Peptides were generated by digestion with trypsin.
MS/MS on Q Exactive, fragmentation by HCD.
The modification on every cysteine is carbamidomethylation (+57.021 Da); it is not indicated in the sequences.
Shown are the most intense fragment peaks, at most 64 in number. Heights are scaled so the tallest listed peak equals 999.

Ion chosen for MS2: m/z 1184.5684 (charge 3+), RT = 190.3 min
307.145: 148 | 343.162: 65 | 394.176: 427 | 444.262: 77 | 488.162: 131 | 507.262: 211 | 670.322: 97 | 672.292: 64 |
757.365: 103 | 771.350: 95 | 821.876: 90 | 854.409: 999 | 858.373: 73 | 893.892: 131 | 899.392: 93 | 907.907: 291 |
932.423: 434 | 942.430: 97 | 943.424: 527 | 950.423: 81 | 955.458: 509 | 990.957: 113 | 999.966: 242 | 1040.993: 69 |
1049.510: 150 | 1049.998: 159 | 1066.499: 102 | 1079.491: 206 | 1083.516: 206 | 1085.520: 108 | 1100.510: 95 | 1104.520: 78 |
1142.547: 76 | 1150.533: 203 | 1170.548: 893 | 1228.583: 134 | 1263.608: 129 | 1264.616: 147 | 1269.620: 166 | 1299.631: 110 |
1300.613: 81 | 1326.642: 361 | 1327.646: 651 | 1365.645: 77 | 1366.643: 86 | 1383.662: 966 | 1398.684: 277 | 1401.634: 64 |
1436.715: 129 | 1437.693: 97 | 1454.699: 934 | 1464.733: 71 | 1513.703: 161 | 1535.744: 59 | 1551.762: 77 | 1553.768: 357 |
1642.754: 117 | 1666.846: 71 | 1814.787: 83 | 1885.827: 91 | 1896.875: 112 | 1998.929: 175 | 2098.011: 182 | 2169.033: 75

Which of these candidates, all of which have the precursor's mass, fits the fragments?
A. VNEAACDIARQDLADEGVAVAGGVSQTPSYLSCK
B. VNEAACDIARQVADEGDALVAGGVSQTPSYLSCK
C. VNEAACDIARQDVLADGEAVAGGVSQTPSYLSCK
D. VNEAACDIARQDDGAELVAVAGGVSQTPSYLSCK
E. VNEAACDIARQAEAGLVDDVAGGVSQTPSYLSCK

B fits best.

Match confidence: 0.99
Fragment annotation: y2 +CK = 307.145 | y3 +S = 394.176 | y4 +L = 507.262 | y5 +Y = 670.322 | y6 +S = 757.365 | y7 +P = 854.409 | y8 +T = 955.458 | y9 +Q = 1083.516 | y10 +S = 1170.548 | y11 +V = 1269.620 | y12 +G = 1326.642 | y13 +G = 1383.662 | y14 +A = 1454.699 | y15 +V = 1553.768 | y16 +L = 1666.846 | b3 +VNE = 343.162 | b10 = 1100.510 | b11 +Q = 1228.583 | b12 +V = 1327.646 | b13 +A = 1398.684 | b14 +D = 1513.703 | b15 +E = 1642.754 | b15++ = 821.876 | b17 +GD = 1814.787 | b17++ = 907.907 | b18 +A = 1885.827 | b18++ = 943.424 | b19 +L = 1998.929 | b19++ = 999.966 | b20 +V = 2098.011 | b20++ = 1049.510 | b21 +A = 2169.033 | y9-NH3 = 1066.499 | y13-H2O = 1365.645 | y13-NH3 = 1366.643 | y15-H2O = 1535.744 | b17-NH3++ = 899.392 | b19-H2O++ = 990.957 | b20-NH3++ = 1040.993 | b22-H2O++ = 1104.520